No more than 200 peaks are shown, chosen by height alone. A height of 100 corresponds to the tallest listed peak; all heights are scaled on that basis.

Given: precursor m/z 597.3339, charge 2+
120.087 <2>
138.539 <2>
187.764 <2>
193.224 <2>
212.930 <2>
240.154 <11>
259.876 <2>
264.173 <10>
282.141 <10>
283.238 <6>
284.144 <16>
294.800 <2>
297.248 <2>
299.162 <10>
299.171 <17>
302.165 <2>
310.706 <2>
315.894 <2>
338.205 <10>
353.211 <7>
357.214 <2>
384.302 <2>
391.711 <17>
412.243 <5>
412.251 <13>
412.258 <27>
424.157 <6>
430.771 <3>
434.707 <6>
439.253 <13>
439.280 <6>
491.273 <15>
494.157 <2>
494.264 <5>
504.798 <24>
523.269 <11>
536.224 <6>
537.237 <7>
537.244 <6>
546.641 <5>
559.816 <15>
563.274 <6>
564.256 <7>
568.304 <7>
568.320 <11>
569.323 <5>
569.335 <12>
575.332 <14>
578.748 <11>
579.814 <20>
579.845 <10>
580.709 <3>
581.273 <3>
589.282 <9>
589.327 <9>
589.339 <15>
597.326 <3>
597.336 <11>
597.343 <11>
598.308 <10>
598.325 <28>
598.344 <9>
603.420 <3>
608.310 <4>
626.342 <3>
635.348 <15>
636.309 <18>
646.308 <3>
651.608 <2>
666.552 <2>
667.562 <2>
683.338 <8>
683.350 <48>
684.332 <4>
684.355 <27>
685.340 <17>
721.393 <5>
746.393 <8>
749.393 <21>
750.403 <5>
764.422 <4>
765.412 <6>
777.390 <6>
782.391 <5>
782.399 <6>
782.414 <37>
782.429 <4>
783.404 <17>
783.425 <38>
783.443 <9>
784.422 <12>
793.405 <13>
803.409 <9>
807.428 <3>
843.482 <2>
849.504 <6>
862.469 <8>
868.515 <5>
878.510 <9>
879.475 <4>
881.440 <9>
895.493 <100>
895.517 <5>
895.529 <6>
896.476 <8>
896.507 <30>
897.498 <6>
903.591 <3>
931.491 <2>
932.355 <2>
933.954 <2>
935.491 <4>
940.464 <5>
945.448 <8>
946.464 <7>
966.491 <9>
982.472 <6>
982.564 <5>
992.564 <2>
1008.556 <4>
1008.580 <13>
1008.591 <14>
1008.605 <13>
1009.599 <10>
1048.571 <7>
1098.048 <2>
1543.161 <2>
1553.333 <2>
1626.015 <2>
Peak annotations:
| m/z | ion |
|---|---|
| 568.320 | y5 |
| 683.350 | y6 +D |
| 782.414 | y7 +V |
| 391.711 | y7^2+ |
| 895.493 | y8 +L |
| 1008.580 | y9 +I |
| 504.798 | y9^2+ |
| 299.171 | b3 +GQI |
| 412.258 | b4 +L |
| 626.342 | b6 +VD |
| 357.214 | y3-17 |
| 494.264 | y4-17 |
| 439.253 | y8-18^2+ |
| 559.816 | y10-18^2+ |
| 282.141 | b3-17 |
| 803.409 | b8-17 |
| 597.336 | precursor^2+ |
| 424.157 | internal DGHN |
| 569.323 | y5 M+1 |
| 684.355 | y6 M+1 |
Rank 1: GQILVDGHNIK
Chance of being right: 98%
Elemental formula: C52H88N16O16; Calculated mass: 1192.6564 Da; Precursor mass error: -2.7 ppm; Share of listed intensity explained: 33%; Bonds covered: 5 of 10; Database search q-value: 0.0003; Protein: Vitamin B12 import ATP-binding protein BtuD (NEF87_003970, A0ABY6HW00); Protein's organism: Candidatus Lokiarchaeum; Observed mass: 1192.653 Da

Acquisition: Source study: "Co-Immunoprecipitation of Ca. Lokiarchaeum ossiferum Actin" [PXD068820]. Species sampled: Candidatus Lokiarchaeum ossiferum. Mild formaldehyde crosslinking, detergent lysis, anti-Lokiactin or IgG magnetic-bead IP; on-bead LysC/trypsin digestion, C18 StageTips; nanoLC (Aurora C18, 60 min gradient) on timsTOF HT in DDA-PASEF mode; FragPipe label-free quantification. The sample: material: formaldehyde-crosslinked cell lysate; treatment: anti-Lokiactin antibody pull-down; extract: immunoprecipitation, on-bead digest. Cleaved with trypsin. What were the spectra measured on? timsTOF HT.